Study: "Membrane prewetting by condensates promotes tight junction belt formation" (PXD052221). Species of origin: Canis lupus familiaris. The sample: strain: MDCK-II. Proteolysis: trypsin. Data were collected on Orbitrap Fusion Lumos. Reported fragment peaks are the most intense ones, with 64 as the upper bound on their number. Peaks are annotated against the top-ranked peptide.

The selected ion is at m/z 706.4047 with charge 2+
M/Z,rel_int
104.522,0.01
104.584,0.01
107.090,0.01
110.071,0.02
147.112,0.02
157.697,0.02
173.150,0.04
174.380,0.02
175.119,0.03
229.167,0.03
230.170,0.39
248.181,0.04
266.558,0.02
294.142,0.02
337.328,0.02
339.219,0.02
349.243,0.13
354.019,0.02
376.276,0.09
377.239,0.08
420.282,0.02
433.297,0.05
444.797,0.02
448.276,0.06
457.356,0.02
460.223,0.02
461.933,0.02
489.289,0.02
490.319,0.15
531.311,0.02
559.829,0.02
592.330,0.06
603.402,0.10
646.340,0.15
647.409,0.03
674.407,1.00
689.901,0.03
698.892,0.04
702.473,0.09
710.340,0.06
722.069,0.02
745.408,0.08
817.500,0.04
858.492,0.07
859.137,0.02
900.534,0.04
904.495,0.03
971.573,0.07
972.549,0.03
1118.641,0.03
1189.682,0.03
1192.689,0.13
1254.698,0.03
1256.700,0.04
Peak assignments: 376.276 = y1; 433.297 = y2; 490.319 = y3; 603.402 = y4; 702.473 = y5; 817.500 = y6; 377.239 = b1; 448.276 = b2; 710.340 = b4; 900.534 = y7-CH4SO; 971.573 = y8-CH4SO; 531.311 = b3-CH4SO; 646.340 = b4-CH4SO; 745.408 = b5-CH4SO; 858.492 = b6-CH4SO; 349.243 = a1; 420.282 = a2; 674.407 = parent-CH4SO^2; 230.170 = intact tag
Leading candidate: (+229.16)-FAM(+15.99)DVIGGK(+229.16), confident
PTMs: a TMT 6/10/11-plex tag on the N-terminus, oxidation on M3 and a TMT 6/10/11-plex tag on K9; Calculated mass: 1410.7947 Da; Bonds covered: 8 of 8; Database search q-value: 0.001; Neutral mass: 1410.795 Da; Residues whose order the peaks leave open: none